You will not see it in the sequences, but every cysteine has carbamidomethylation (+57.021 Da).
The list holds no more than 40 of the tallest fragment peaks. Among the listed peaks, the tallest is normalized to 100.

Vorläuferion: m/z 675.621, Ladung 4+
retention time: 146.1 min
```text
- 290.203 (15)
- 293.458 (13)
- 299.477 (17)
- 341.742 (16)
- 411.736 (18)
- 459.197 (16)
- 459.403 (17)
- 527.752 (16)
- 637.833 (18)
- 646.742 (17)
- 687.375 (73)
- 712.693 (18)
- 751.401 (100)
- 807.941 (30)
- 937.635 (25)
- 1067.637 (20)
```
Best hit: TVEELLETGLIQVATREEELSAIR (prob. 0.60)
Precursor neutral mass: 2698.455 Da
Peak identities: 637.833 [y11++]; 687.375 [y12++]; 751.401 [y13++]; 807.941 [y14++]

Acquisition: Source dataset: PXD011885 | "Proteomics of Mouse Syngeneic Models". In terms of species, the sample is from Mus musculus. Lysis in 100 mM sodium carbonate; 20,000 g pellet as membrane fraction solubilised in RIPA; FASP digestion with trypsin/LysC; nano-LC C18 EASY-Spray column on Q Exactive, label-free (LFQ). Experimental condition: strain: 4T1; tumor type: breast cancer; extract: membrane-enriched fraction. Digestion was done with trypsin. Spectra were recorded on Q Exactive using HCD fragmentation.